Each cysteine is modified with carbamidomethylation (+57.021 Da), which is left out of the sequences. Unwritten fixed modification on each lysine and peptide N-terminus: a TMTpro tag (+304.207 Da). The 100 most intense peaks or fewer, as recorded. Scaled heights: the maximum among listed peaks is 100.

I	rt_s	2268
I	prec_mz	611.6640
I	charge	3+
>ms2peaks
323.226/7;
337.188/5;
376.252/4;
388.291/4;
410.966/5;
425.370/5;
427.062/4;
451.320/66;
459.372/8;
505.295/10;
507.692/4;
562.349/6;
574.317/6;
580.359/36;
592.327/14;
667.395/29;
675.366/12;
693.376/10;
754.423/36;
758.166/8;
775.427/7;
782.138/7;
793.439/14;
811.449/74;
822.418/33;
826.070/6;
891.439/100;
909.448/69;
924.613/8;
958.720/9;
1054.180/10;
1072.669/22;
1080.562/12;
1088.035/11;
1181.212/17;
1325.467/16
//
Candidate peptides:
1. AESTESIGSSEK [99%]
Mods: only the fixed ones; Error: +2.3 ppm; Backbone bonds with an ion: 11 of 11; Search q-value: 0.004; Protein: Regulator of nonsense transcripts 3B (UPF3B, Q9BZI7); Species: Homo sapiens
Marked peaks: 451.32 (y1 +K), 580.36 (y2 +E), 667.40 (y3 +S), 754.42 (y4 +S), 811.45 (y5 +G), 376.25 (b1 +A), 505.30 (b2 +E), 592.33 (b3 +S), 693.38 (b4 +T), 822.42 (b5 +E), 909.45 (b6 +S), 562.35 (y2-H2O), 793.44 (y5-H2O), 574.32 (b3-H2O), 675.37 (b4-H2O), 891.44 (b6-H2O)

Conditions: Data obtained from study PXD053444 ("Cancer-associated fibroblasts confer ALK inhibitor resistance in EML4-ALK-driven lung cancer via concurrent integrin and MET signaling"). The analysed material came from Homo sapiens. The study asks how cancer-associated fibroblasts make EML4-ALK-driven non-small cell lung cancer cells resistant to ALK kinase inhibitors. Cell-type-specific labelling with amino acid precursors (CTAP) was combined with TMTpro 16-plex expression proteomics to compare cancer cells in monoculture and in coculture with fibroblasts, treated with vehicle (DMSO) or an ALK inhibitor, with 4 replicates each. All runs here are high-pH fractions of one multiplexed pool. Sample conditions: run type: fraction series; extract: whole proteome (no phospho-enrichment); tmt channels: vehicle (DMSO) or ALK inhibitor (AL1), monoculture or coculture with fibroblasts, 4 replicates each; fraction: 06. Proteolytic enzyme: trypsin. Data acquired on Q Exactive.